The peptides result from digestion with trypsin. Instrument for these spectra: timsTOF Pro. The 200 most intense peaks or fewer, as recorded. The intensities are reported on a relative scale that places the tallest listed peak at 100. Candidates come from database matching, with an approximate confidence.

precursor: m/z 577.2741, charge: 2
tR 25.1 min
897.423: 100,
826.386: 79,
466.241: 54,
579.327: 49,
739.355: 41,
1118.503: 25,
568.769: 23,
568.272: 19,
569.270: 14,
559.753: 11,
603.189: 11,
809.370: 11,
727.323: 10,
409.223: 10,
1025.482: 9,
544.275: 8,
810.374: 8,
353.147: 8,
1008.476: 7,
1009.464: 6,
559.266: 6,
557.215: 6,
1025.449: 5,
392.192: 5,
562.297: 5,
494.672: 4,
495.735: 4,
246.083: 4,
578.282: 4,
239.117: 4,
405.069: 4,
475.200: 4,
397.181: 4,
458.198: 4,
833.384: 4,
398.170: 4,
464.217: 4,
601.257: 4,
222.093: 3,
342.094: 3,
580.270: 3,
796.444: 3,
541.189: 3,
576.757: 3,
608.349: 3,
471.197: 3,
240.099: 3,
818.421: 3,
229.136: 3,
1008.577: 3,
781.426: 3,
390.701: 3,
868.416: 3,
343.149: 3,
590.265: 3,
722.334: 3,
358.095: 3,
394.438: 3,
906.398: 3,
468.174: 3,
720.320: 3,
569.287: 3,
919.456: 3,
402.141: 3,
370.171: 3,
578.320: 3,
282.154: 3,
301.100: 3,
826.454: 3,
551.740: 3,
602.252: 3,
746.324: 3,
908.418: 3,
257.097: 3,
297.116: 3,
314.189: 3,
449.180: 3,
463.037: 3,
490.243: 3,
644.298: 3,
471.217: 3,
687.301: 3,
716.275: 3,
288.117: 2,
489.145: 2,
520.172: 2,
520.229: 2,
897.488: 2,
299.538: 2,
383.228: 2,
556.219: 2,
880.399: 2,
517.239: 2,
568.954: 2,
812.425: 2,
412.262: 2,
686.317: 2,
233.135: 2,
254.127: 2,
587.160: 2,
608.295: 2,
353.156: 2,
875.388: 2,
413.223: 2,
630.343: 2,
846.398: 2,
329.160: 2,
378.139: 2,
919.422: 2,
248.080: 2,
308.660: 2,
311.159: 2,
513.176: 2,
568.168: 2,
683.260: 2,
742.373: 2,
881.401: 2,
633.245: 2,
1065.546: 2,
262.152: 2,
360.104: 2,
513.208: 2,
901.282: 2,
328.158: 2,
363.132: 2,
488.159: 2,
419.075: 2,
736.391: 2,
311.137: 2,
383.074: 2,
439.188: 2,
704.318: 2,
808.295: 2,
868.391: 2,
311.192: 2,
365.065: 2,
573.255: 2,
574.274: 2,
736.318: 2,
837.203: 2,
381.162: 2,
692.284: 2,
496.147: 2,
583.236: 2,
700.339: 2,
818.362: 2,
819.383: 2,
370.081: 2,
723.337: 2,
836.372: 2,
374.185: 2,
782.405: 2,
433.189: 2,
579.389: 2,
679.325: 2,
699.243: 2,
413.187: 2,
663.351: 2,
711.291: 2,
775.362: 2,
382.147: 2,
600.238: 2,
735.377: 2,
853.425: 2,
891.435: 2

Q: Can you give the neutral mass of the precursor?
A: A neutral mass of 1152.534 Da follows from (m/z − 1.00728) × 2.

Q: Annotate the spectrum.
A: y2 (262.152), y3 (409.223), y4 (466.241), y5 (579.327), y6 (739.355), y7 (826.386), y8 (897.423), y9 (1025.482), b3 (328.158), y3-NH3 (392.192), y5-NH3 (562.297), y6-NH3 (722.334), y8-NH3 (880.399), b2-H2O (239.117), b2-NH3 (240.099), b3-NH3 (311.137), b4-H2O (397.181), b4-NH3 (398.170), b5-H2O (557.215), b7-H2O (727.323), precursor-H2O(2+) (568.272), precursor-H2O(2+) iso1 (568.769), precursor-H2O(2+) iso2 (569.270), y6-NH3 iso1 (723.337), y8-NH3 iso1 (881.401)

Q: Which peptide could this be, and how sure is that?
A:
1. QQASC(+57.02)LGFSR | 99%

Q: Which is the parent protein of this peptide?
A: Uncharacterized LOC116034718 (LOC116034719, A0A8D0DDR7, Sander lucioperca), residues 182 to 191.

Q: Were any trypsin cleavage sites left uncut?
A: The peptide contains none.